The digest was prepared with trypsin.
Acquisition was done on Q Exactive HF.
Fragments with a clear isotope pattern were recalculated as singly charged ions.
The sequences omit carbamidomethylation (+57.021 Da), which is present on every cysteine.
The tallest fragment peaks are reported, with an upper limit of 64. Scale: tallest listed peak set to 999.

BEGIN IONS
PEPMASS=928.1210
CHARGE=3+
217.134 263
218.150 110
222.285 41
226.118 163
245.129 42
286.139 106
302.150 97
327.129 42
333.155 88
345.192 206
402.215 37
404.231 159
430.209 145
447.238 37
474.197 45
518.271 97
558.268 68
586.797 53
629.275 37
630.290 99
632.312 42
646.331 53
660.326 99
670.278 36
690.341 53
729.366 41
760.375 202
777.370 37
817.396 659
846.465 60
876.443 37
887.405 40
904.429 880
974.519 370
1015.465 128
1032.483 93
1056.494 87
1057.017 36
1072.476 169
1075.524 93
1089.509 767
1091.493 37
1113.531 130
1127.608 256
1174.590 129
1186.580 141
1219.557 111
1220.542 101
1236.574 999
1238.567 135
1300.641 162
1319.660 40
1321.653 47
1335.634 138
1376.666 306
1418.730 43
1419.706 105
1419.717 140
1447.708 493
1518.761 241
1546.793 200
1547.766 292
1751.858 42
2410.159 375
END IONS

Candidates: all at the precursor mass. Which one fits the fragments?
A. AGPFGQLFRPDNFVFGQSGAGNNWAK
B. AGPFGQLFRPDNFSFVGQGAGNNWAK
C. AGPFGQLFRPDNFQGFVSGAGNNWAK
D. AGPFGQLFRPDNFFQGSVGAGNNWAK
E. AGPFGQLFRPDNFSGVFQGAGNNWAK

Choose A, AGPFGQLFRPDNFVFGQSGAGNNWAK. b and y ions matched to peaks: 21 for A, 16 for B, 17 for C, 16 for D and 16 for E.

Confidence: 0.99
Peak identities: 218.150 (y2); 404.231 (y3); 518.271 (y4); 632.312 (y5); 760.375 (y7); 817.396 (y8); 904.429 (y9); 1032.483 (y10); 1089.509 (y11); 1236.574 (y12); 1335.634 (y13); 1056.494 (y19^2); 2410.159 (y22); 226.118 (b3); 430.209 (b5); 558.268 (b6); 974.519 (b9); 1186.580 (b11); 1300.641 (b12); 1447.708 (b13); 1546.793 (b14); 887.405 (y9-NH3); 1015.465 (y10-NH3); 1072.476 (y11-NH3); 1219.557 (y12-NH3); 402.215 (a5); 1419.717 (a13); 217.134 (int PF-CO); 245.129 (int PF); 302.150 (int GPF); 327.129 (int PDN); 333.155 (int FGQ); 474.197 (int PDNF)